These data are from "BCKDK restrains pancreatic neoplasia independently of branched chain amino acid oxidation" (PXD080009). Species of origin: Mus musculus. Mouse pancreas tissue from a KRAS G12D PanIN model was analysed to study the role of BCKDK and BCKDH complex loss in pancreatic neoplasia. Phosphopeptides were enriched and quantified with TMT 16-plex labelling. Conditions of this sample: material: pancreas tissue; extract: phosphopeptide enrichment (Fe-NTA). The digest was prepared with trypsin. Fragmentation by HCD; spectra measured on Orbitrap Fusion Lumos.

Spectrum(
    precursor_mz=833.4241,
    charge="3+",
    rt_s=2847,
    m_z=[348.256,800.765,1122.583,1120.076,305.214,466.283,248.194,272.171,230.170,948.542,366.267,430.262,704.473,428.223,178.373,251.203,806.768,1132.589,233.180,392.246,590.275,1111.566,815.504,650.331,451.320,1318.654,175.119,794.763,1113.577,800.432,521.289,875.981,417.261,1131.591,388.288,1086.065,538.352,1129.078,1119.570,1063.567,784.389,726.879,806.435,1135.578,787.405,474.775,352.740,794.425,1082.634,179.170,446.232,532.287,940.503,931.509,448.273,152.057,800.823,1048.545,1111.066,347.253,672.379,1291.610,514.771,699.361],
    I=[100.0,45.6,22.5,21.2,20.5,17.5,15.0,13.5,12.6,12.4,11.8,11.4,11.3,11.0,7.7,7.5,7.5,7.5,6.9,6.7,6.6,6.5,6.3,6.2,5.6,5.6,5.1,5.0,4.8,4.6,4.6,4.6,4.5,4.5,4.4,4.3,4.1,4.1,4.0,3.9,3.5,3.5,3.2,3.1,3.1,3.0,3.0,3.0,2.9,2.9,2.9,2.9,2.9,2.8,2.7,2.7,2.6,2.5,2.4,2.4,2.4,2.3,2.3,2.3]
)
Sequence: [TMTpro]-SEEK[TMTpro]GES[Phospho]DDEK[TMTpro]PR (very high)
Modifications: a TMTpro tag on the N-terminus, a TMTpro tag on K4, phosphorylation on S7 and a TMTpro tag on K11
Molecular formula: C83[13C]21H172N21[15N]6O40P
Theoretical neutral mass: 2497.2519 Da
Mass error: -0.6 ppm
Matched intensity: 35%
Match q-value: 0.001
Protein match: Apoptotic chromatin condensation inducer in the nucleus (Acin1, Q9JIX8)
Taxon: Mus musculus
Neutral mass: 2497.250 Da
Termini: one end was not made by the enzyme
Ion assignments:
175.119 → y1
272.171 → y2
305.214 → tag ion
352.740 → y3 2+
392.246 → b1
417.261 → y4 2+
474.775 → y5 2+
521.289 → b2
532.287 → y6 2+
650.331 → b3
704.473 → y3
726.879 → b8-H3PO4 2+
784.389 → b9-H3PO4 2+
800.765 → precursor-H3PO4 3+
815.504 → y4-H2O
875.981 → y10-H3PO4 2+
931.509 → y5-NH3
940.503 → y11-H3PO4 2+
948.542 → y5
1063.567 → y6
1082.634 → b4
1113.577 → b12-H3PO4 2+
1132.589 → y7-H3PO4
1318.654 → y9-H3PO4